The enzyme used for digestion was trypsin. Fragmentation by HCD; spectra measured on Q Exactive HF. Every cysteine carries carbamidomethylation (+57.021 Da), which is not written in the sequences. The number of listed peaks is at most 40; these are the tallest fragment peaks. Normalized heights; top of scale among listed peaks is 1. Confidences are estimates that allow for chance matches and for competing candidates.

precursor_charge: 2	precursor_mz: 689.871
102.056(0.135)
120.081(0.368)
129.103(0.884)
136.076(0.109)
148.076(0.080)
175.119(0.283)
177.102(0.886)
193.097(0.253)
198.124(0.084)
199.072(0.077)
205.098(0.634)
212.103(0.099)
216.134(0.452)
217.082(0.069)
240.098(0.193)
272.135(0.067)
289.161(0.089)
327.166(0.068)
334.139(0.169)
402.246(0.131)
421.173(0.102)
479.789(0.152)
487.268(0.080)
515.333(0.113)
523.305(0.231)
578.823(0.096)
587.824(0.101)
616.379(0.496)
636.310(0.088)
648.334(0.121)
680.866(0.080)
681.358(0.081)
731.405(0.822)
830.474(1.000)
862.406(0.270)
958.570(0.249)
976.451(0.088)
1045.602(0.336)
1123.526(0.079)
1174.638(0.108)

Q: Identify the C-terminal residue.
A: That is arginine (R).

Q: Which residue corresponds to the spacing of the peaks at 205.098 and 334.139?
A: A residue mass of 129.043, that of glutamate (E), matches the observed gap of 129.041.

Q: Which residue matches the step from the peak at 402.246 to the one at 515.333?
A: The two peaks differ by 113.087; this matches leucine or isoleucine (L/I), residue mass 113.084.

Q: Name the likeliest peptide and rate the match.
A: GFESKVDTILNR
How sure: near certain

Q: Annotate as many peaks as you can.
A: 830.474 (y7+), 177.102 (a2+), 731.405 (y6+), 205.098 (b2+), 616.379 (y5+), 216.134 (internal-SK), 120.081 (imm. F), 1045.602 (y9+), 175.119 (y1+), 958.570 (y8+), 523.305 (y9++), 334.139 (b3+), 479.789 (y8++), 102.056 (imm. E), 402.246 (y3+), 648.334 (b6+), 515.333 (y4+), 1174.638 (y10+), 421.173 (b4+), 587.824 (y10++), 578.823 (y10-H2O++), 289.161 (y2+), 198.124 (internal-SK-H2O), 681.358 (prec-NH3++), 680.866 (prec-H2O++), 199.072 (internal-ES-H2O), 217.082 (internal-ES), 272.135 (y2-NH3+)

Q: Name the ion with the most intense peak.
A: You are looking at y7+ at m/z 830.474, which corresponds to the last 7 residues (VDTILNR), charge 1+.

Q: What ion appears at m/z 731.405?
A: The peak at m/z 731.405 is y6+: the last 6 residues (DTILNR), charge 1+.